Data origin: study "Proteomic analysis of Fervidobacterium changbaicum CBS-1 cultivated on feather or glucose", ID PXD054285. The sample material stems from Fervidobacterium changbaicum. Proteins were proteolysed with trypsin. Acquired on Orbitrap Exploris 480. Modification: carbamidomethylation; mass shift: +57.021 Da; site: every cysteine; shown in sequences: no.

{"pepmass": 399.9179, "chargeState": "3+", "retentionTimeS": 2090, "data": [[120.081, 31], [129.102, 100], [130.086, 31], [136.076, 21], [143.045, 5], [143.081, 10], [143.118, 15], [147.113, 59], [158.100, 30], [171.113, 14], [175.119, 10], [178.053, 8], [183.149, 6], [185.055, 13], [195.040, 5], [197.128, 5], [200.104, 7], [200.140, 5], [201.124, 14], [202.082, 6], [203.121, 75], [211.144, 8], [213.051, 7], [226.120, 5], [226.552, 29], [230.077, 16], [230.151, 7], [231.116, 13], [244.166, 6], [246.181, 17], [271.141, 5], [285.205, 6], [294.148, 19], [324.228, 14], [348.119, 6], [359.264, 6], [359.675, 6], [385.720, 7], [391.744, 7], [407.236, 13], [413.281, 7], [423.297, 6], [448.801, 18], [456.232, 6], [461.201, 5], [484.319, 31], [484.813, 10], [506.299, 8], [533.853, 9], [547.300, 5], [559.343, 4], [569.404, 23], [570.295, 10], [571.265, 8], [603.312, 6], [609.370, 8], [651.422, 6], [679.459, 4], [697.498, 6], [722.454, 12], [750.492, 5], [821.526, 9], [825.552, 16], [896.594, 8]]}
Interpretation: MVAAGAKPILVK [75%] or none of these [25%]
What each peak is: y1-H2O 129.10, y1-NH3 130.09, y1 147.11, internal AAG 200.10, a2 203.12, b2 231.12, y2 246.18, internal AAGA 271.14, y5++ 285.21, internal PIL 324.23, y3 359.26, y8++ 413.28, internal PILV 423.30, y9++ 448.80, y10++ 484.32, y11++ 533.85, y5 569.40, y6 697.50, y8 825.55, y9 896.59